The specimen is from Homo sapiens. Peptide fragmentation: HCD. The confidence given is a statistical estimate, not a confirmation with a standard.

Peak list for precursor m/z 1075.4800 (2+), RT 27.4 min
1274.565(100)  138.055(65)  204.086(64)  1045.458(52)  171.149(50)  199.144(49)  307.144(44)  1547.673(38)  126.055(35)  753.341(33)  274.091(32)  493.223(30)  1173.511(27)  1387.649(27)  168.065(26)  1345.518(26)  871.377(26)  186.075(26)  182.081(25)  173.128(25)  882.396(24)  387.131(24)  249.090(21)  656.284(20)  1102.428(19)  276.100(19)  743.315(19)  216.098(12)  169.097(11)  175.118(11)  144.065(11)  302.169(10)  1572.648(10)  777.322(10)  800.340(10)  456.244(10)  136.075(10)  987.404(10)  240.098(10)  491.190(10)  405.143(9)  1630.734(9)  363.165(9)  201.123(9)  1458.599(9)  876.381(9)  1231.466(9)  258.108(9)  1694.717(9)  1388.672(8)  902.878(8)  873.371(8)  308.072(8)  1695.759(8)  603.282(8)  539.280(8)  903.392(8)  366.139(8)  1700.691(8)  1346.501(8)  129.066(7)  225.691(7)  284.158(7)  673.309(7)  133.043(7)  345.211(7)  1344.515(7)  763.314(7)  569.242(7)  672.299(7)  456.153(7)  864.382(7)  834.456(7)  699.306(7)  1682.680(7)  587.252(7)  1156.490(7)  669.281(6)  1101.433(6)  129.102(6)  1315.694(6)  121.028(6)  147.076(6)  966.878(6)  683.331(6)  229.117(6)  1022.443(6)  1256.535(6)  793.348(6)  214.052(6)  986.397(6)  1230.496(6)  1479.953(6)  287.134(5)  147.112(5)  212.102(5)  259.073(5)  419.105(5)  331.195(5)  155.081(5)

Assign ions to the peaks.
m/z 1274.57: y10
m/z 1045.46: y8
m/z 171.15: a2
m/z 199.14: b2
m/z 1547.67: y12
m/z 753.34: y6
m/z 1173.51: y9
m/z 1387.65: y11
m/z 182.08: y1
m/z 882.40: y7
m/z 387.13: internal EQM[+15.9949]-H2O
m/z 456.24: b4
m/z 136.08: immonium Y
m/z 405.14: internal EQM[+15.9949]
m/z 363.17: y3-H2O
m/z 876.38: b7
m/z 1694.72: y13
m/z 902.88: y14-H2O 2+
m/z 603.28: b5
m/z 539.28: b5-CH4SO
m/z 903.39: y14-NH3 2+
m/z 133.04: immonium C(cam)
m/z 763.31: b6
m/z 864.38: y7-H2O
m/z 587.25: y9 2+
m/z 1156.49: y9-NH3
m/z 1256.54: y10-H2O
m/z 287.13: internal SQA

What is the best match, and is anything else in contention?
VVEQM[+15.9949]C[+57.0215]ITQYERESQAY
Reliability: very strong, 99%

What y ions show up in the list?
y1, y6, y7, y8, y9, y10, y11, y12 and y13.

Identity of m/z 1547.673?
m/z 1547.673, ion y12, the last 12 residues (CITQYERESQAY), charge 1+.

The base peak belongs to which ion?
m/z 1274.565 represents y10, namely the last 10 residues (TQYERESQAY), charge 1+.